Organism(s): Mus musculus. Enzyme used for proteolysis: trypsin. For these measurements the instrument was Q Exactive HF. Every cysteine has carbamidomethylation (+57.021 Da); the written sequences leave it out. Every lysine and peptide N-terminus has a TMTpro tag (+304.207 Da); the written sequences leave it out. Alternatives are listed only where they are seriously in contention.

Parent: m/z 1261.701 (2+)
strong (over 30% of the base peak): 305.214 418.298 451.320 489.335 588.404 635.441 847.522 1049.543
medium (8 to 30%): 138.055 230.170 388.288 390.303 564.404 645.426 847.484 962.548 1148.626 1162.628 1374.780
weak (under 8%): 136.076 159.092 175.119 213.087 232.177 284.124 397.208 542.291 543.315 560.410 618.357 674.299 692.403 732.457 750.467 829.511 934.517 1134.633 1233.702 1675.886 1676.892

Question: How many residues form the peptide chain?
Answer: Residues: 18.

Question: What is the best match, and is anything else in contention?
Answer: IAVGSDSDLVIWDPDALK (confidence 99%)

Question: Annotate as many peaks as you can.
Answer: 159.092 is Imm-W, 213.087 is internal DP, 284.124 is internal PDA, 305.214 is whole tag, 390.303 is a(1), 397.208 is internal PDAL, 418.298 is b(1), 451.320 is y(1), 489.335 is b(2), 560.410 is a(3), 564.404 is y(2), 588.404 is b(3), 635.441 is y(3), 645.426 is b(4), 732.457 is b(5), 750.467 is y(4), 829.511 is y(5)-18, 847.484 is b(6), 847.522 is y(5), 934.517 is b(7), 962.548 is y(6), 1049.543 is b(8), 1134.633 is a(9), 1148.626 is y(7), 1162.628 is b(9), 1374.780 is b(11), 1675.886 is b(13), 1676.892 is b(13) 13C